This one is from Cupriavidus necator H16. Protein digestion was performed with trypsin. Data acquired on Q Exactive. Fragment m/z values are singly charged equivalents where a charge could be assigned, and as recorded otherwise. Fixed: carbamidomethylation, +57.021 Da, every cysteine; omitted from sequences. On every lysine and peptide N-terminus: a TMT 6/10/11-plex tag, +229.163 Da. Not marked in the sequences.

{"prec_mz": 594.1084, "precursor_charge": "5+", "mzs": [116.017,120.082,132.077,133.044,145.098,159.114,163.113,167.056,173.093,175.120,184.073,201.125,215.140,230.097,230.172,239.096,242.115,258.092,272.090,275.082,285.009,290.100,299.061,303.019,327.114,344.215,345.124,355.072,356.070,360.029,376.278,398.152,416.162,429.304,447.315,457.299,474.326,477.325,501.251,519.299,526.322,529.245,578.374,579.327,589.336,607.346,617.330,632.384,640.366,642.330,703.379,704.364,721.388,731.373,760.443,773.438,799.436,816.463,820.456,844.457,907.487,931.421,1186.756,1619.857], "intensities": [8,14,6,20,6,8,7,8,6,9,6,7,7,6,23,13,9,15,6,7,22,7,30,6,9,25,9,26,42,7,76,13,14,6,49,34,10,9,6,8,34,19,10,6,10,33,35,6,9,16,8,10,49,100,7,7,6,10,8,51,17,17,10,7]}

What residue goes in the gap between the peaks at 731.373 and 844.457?
The residue matching the gap of 113.084 is leucine or isoleucine (L/I), residue mass 113.084.

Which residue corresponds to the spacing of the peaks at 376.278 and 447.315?
Measured gap 71.037 versus residue mass 71.037: a match to alanine (A).

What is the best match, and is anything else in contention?
NLCNIPCSALLSSDITASVNCAK
Reliability: 99%

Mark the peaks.
133.044 (immonium C(cam)) | 145.098 (int(TA-CO)) | 173.093 (int(TA)) | 201.125 (int(LS)) | 215.140 (int(IT)) | 230.097 (int(PC-CO)) | 230.172 (cleaved tag) | 258.092 (int(PC)) | 272.090 (int(SSD-H2O)) | 275.082 (int(CN)) | 290.100 (int(SSD)) | 327.114 (int(PCS-H2O)) | 344.215 (b1) | 345.124 (int(PCS)) | 376.278 (y1) | 416.162 (int(PCSA)) | 429.304 (a2) | 447.315 (y2) | 457.299 (b2) | 501.251 (int(LCNI)) | 529.245 (int(PCSAL)) | 589.336 (a3) | 607.346 (y3) | 617.330 (b3) | 642.330 (int(PCSALL)) | 703.379 (y4-H2O) | 704.364 (y4-NH3) | 721.388 (y4) | 731.373 (b4) | 816.463 (a5) | 820.456 (y5) | 844.457 (b5) | 907.487 (y6)

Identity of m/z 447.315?
The ion at m/z 447.315 is y2, corresponding to the last 2 residues (AK), charge 1+.